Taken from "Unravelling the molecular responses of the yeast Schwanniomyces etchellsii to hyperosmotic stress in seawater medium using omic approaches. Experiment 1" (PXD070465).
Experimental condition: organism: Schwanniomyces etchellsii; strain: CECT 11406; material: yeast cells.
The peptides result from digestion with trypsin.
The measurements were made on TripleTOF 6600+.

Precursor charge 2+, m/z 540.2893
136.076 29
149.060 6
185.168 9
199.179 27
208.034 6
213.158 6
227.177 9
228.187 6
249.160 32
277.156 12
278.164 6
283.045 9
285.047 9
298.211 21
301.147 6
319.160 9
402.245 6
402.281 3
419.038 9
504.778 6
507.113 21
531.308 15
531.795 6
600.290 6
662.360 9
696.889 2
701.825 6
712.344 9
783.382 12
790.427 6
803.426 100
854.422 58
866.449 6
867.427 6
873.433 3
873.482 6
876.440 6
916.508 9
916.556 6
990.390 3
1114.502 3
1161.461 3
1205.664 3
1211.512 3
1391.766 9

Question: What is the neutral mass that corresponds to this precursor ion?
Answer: Take the m/z, subtract 1.00728, multiply what remains by 2, and you get 1078.564 Da.

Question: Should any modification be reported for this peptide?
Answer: No, none to report.

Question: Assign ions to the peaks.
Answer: y3 +DGK 319.160, y5 +LV 531.308, y8 +GTN 803.426, y9 +L 916.508, b2 +YL 277.156, b6 662.360, b8 +VD 876.440, y3-H2O 301.147, a2 249.160, int. LV 213.158, Y immonium 136.076

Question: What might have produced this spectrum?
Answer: YLGTNLVDGK - 0.99